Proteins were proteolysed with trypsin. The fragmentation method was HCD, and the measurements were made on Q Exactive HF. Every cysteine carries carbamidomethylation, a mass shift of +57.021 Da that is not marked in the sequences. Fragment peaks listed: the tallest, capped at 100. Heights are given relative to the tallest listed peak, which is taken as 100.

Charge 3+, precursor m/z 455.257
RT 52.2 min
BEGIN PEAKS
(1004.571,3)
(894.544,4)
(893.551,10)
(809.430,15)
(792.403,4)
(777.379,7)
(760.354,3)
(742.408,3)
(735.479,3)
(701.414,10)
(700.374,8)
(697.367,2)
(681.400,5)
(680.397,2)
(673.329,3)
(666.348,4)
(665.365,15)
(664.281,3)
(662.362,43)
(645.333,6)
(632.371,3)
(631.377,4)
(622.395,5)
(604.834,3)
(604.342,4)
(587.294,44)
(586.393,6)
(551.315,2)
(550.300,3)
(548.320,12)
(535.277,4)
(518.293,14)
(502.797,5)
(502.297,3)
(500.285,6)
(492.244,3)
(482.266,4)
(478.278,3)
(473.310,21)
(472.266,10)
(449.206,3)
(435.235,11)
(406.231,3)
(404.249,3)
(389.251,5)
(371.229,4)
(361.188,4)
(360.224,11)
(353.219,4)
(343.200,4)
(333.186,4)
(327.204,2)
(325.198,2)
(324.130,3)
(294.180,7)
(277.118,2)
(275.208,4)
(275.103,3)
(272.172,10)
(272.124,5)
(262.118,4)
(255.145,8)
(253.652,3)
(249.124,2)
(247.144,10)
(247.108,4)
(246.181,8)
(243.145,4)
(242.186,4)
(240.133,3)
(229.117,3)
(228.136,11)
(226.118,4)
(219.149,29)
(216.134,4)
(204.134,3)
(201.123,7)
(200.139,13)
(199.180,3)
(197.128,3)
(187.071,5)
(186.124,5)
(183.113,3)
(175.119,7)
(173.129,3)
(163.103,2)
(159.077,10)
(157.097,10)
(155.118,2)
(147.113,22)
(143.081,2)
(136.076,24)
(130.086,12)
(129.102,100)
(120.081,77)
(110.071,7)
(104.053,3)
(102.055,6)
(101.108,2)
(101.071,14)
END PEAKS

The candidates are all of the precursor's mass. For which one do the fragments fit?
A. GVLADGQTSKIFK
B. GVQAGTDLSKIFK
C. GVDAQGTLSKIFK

C, namely GVDAQGTLSKIFK.

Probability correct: 0.99
Ions assigned: {"147.113": "y1 +K", "294.180": "y2 +F", "204.134": "y3^2 +I", "622.395": "y5 +SK", "735.479": "y6 +L", "893.551": "y8 +GT", "604.342": "y11^2 +DAQ", "157.097": "b2 +GV", "272.124": "b3 +D", "130.086": "y1-NH3", "1004.571": "y9-NH3", "502.297": "y9-H2O^2", "502.797": "y9-NH3^2", "129.102": "a2", "101.071": "imm. Q", "101.108": "imm. K", "120.081": "imm. F"}